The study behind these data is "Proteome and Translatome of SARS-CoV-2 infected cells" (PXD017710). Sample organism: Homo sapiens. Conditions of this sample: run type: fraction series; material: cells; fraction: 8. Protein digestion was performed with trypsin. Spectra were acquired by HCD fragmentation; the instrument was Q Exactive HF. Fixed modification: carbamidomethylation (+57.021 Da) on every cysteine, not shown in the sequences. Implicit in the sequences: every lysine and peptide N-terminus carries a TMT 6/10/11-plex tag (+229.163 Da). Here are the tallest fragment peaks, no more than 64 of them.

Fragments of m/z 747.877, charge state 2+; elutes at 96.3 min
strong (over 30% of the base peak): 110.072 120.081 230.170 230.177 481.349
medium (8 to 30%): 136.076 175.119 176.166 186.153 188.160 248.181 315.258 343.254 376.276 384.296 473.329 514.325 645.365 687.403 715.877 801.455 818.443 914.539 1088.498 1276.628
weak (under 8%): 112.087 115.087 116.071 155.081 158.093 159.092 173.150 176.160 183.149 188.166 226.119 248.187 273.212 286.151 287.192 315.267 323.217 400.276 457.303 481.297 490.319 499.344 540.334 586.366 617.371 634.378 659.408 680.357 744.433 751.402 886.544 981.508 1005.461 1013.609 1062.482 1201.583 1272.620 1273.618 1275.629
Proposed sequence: LM[Oxidation]NFMYFQR, probability 0.98
Molecular formula: C66[13C]4H104N15[15N]O16S2 | Calculated mass: 1493.7362 Da | Protein match: Cytoplasmic FMR1-interacting protein 1 (CYFIP1, Q7L576) | Protein positions: 122-130 | Observed mass: 1493.739 Da
Fragment matches: intact tag at 230.170, Imm-F at 120.081, Imm-Y at 136.076, y1 at 175.119, a1 at 315.258, b4-CH4SO at 687.403, parent-CH4SO++ at 715.877, b1 at 343.254, b5-CH4SO at 818.443, y8-CH4SO at 1088.498, b3-CH4SO at 540.334, b6-CH4SO at 981.508, y2-NH3 at 286.151, y1-NH3 at 158.093, b4 at 751.402, Imm-R-NH3 at 112.087, y7 at 1005.461